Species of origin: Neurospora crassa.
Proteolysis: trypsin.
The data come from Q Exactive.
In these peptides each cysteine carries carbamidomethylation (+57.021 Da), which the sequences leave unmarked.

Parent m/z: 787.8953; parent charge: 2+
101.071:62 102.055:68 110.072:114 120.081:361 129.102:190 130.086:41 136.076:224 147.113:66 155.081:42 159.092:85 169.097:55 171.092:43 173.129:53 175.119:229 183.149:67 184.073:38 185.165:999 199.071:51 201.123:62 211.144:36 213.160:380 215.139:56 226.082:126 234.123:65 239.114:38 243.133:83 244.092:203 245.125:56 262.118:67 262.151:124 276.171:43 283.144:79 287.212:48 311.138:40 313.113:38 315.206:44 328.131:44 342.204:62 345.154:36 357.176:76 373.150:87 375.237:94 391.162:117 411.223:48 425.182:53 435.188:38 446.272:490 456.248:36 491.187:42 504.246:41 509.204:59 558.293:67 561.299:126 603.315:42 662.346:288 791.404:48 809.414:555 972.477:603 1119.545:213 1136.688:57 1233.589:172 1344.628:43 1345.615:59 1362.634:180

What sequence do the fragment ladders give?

Precursor at m/z 787.8953 and 2+, hence neutral mass 1573.776 Da.

Take water plus a proton (19.018) as the start and read the y series from the C-terminus:
y1 175.119: +156.101 = R
y2 262.151: +87.032 = S
y3 375.237: +113.086 = L/I
y4 446.272: +71.035 = A
y5 561.299: +115.027 = D
y6 662.346: +101.047 = T
y7 809.414: +147.068 = F
y8 972.477: +163.063 = Y
y9 1119.545: +147.068 = F
y10 1233.589: +114.044 = N
y11 1362.634: +129.045 = E
From: last y ion; to: whole peptide (MH+); difference: 212.15 = tentatively L/I + V, order unknown

b fragments, read from the N-terminus, starting with one proton (1.007):
b2 213.160: +212.153 = tentatively L/I + V, order unknown
b3 342.204: +129.044 = E
b4 456.248: +114.044 = N
b5 603.315: +147.067 = F

Together the steps give [212.153 Da]ENFYFTDALSR, with each open stretch written as its mass. Any L could be I.

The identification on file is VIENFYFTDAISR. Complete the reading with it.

VI accounts for the 212.153 gap (calc. 212.152).
The peptide's calculated mass is 1573.778 Da.

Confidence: very strong, 99%
What each peak is:
102.055  imm(E)
120.081  imm(F)
136.076  imm(Y)
173.129  int(IS-CO)
175.119  y1
185.165  a2
201.123  int(IS)
213.160  b2
215.139  int(IE-CO)
226.082  int(EN-H2O)
234.123  int(NF-CO)
243.133  int(IE)
244.092  int(EN)
245.125  y2-NH3
262.118  int(NF)
262.151  y2
283.144  int(FY-CO)
311.138  int(FY)
342.204  b3
357.176  int(IEN)
373.150  int(ENF-H2O)
375.237  y3
391.162  int(ENF)
425.182  int(NFY)
435.188  int(FTDA)
446.272  y4
456.248  b4
504.246  int(IENF)
561.299  y5
603.315  b5
662.346  y6
791.404  y7-H2O
809.414  y7
972.477  y8
1119.545  y9
1233.589  y10
1344.628  y11-H2O
1345.615  y11-NH3
1362.634  y11